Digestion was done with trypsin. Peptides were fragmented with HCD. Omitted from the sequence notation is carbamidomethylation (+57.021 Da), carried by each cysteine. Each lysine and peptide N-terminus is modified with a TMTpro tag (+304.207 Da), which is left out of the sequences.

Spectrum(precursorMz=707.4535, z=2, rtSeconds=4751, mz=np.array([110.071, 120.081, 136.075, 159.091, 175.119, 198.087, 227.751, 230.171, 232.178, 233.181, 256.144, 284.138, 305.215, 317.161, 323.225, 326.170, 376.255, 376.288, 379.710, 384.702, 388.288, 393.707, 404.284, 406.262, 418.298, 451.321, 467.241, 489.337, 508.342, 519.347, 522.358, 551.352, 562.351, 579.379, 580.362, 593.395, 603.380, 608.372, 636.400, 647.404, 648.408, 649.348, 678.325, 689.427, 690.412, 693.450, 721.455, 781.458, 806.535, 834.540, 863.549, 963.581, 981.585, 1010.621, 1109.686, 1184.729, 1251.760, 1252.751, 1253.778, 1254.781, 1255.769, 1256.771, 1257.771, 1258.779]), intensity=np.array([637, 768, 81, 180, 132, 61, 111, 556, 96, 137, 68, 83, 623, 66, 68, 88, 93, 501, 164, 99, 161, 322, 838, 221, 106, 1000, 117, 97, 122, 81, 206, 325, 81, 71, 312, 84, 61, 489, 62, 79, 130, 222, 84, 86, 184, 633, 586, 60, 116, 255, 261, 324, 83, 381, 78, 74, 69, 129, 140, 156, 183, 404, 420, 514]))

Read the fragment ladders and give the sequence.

Given a precursor m/z of 707.4535 and a charge of 2+, the neutral mass equals 1412.892 Da.

y series, read from the C-terminus, starting from water plus a proton (19.018):
y1 451.321: +432.303 = K(+304.21)
y2 580.362: +129.041 = E
y3 693.450: +113.088 = L/I
y4 806.535: +113.085 = L/I
y5 863.549: +57.014 = G
y6 1010.621: +147.072 = F
From the last y ion up to MH+: 403.28 = V with the terminal +304.21

b series, reading in from the N-terminus, initial value a proton (1.007):
b1 404.284: +403.277 = V with the terminal +304.21
b2 551.352: +147.068 = F
b3 608.372: +57.020 = G
b4 721.455: +113.083 = L/I
b5 834.540: +113.085 = L/I
b6 963.581: +129.041 = E
Remaining mass between the last b ion and MH+ - H2O: 432.31 = K(+304.21)

The matched peptide is VFGILEK, calculated mass 1412.889 Da. The ladders do not distinguish L from I.

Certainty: high
Fragment matches: 120.08 -> imm(F) | 305.22 -> whole tag | 376.29 -> a_1 | 404.28 -> b_1 | 451.32 -> y_1 | 551.35 -> b_2 | 562.35 -> y_2-18 | 580.36 -> y_2 | 608.37 -> b_3 | 693.45 -> y_3 | 721.46 -> b_4 | 806.54 -> y_4 | 834.54 -> b_5 | 863.55 -> y_5 | 963.58 -> b_6 | 1010.62 -> y_6